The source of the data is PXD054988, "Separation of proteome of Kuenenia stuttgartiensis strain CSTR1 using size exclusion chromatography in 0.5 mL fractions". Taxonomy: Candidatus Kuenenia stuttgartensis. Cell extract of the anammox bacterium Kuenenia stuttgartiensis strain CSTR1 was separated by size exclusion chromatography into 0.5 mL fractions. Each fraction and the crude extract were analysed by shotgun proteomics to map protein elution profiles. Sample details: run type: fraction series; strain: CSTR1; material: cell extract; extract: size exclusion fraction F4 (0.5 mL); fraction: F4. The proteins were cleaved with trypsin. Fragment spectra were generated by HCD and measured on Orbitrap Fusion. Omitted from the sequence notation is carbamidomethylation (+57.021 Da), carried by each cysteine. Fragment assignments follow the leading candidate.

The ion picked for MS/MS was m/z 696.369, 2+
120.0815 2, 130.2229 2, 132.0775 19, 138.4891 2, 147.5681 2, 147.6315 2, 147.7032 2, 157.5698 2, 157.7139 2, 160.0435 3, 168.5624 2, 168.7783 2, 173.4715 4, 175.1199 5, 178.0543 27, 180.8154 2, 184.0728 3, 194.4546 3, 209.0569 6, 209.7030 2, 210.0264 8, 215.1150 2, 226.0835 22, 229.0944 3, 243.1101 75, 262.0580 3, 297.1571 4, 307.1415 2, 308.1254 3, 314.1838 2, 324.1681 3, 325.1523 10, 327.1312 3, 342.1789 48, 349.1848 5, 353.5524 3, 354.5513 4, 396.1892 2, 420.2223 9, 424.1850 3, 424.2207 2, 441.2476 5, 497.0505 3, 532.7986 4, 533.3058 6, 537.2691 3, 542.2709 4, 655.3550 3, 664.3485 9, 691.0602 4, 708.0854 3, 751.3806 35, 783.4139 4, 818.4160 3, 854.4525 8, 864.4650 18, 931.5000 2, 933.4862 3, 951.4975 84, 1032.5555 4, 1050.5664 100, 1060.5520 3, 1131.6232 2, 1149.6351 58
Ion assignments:
175.1199 y1 +R
349.1848 y3 +SS
420.2223 y4 +A
533.3058 y5 +L
664.3485 y6 +M
751.3806 y7 +S
864.4650 y8 +L
951.4975 y9 +S
1050.5664 y10 +V
1149.6351 y11 +V
243.1101 b2 +NQ
342.1789 b3 +V
441.2476 b4 +V
933.4862 y9-H2O
1032.5555 y10-H2O
1131.6232 y11-H2O
226.0835 b2-NH3
324.1681 b3-H2O
325.1523 b3-NH3
424.2207 b4-NH3
215.1150 a2
314.1838 a3
Peptide: NQVVSLSMLASSR (0.99)
Elemental formula: C57H102N18O20S; Calculated monoisotopic mass: 1390.7238 Da; Species: Kuenenia stuttgartiensis; Order taken from the database: N1-Q2